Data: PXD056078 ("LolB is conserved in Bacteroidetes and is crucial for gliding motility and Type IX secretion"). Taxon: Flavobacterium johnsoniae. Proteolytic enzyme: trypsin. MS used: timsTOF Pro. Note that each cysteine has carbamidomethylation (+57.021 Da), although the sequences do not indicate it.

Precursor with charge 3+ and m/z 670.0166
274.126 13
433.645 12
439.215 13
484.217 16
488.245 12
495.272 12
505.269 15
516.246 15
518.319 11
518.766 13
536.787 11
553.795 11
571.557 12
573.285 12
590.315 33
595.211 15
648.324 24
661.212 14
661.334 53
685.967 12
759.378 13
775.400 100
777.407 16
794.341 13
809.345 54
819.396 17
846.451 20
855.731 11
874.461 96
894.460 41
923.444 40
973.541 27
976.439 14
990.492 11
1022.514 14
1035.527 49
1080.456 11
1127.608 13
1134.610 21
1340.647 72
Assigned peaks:
- 573.29: y5-NH3
- 590.32: y5
- 775.40: y7
- 809.35: b6
- 874.46: y8
- 973.54: y9
- 1035.53: b8
Proposed peptide: MKEEQYLLVVNASNIEK (confidence 90%)
Modifications: none
Calculated monoisotopic mass: 2007.0347 Da
Mass error: -3.3 ppm
Explained intensity: 38%
Bonds covered: 5 of 16
Source protein: Aminomethyltransferase (gcvT, A0A1M7BDJ6)
Residues: 102-118
Protein's organism: Flavobacterium johnsoniae
Measured neutral mass: 2007.028 Da